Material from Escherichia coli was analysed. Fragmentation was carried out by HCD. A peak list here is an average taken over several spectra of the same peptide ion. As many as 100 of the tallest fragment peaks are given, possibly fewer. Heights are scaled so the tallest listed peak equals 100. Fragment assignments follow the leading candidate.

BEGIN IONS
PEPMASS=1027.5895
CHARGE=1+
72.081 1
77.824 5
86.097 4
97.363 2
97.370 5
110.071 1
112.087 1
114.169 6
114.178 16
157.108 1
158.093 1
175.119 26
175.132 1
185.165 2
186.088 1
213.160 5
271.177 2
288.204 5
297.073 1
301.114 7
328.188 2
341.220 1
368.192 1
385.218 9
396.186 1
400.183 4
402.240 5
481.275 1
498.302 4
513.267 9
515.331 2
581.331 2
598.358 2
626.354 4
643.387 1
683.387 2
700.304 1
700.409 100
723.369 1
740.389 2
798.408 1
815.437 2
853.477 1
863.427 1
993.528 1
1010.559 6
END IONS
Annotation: {"175.119": "y1 +R", "288.204": "y2 +L", "402.240": "y3 +N", "515.331": "y4 +I", "643.387": "y5 +Q", "700.409": "y6 +G", "815.437": "y7 +D", "213.160": "b2 +VI", "328.188": "b3 +D", "513.267": "b5 +GQ", "626.354": "b6 +I", "740.389": "b7 +N", "853.477": "b8 +L", "157.108": "y1-H2O", "498.302": "y4-NH3", "683.387": "y6-NH3", "798.408": "y7-NH3", "723.369": "b7-NH3", "185.165": "a2", "598.358": "a6", "1010.559": "parent-NH3", "158.093": "internal-GQ-CO", "186.088": "internal-GQ", "301.114": "internal-DGQ", "341.220": "internal-INL", "72.081": "immonium V", "86.097": "immonium L/I", "112.087": "immonium R-NH3"}
Sequences that fit: {"VIDGQINLR": "99%"}
Mods: none
Monoisotopic mass: 1026.5822 Da
Matched intensity: 77%
Bond coverage: 7 of 8
From protein: Malate synthase A (aceB, P08997)
Protein positions: 129-137
Protein's organism: Escherichia coli